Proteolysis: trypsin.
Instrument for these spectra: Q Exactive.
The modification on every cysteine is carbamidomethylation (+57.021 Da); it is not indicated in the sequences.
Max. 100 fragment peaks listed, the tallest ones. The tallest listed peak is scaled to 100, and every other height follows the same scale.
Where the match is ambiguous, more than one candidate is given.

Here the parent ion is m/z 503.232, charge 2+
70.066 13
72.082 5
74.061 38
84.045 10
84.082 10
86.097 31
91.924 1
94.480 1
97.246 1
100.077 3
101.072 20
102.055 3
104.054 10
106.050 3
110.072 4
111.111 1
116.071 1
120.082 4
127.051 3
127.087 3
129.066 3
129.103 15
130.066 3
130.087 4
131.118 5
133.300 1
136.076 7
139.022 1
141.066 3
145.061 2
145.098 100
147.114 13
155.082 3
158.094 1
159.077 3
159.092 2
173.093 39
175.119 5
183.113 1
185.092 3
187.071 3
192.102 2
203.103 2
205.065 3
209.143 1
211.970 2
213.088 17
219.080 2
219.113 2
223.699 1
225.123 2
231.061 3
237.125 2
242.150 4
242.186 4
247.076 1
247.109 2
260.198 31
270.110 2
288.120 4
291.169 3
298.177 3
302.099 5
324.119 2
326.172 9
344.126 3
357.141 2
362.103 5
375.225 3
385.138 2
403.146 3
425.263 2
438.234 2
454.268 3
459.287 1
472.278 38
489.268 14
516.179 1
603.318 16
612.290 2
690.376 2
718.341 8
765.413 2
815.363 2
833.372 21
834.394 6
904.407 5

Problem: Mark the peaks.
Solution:
70.066 immonium P
74.061 a1
84.082 immonium K-NH3
86.097 immonium L/I
104.054 immonium M
129.103 y1-H2O
130.087 y1-NH3
145.098 a2
147.114 y1
155.082 b2-H2O
159.077 internal AD-CO
173.093 b2
185.092 internal PD-CO
187.071 internal AD
213.088 internal PD
219.080 internal DM-CO
231.061 internal DD
242.186 y2-H2O
247.076 internal DM
260.198 y2
270.110 b3-H2O
288.120 b3
302.099 internal ADD
326.172 internal PDL
344.126 internal DMP
362.103 internal DDM
375.225 y3
385.138 b4-H2O
403.146 b4
454.268 y4-H2O
472.278 y4
516.179 b5-H2O
603.318 y5
718.341 y6
815.363 y7-H2O
833.372 y7
904.407 y8

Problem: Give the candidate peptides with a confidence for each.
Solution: TADDMPDLK (secure)

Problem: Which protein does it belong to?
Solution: Thioredoxin domain-containing protein (FUG_LOCUS541840, A0A2H3HAS4, Gibberella zeae), residues 190 to 198.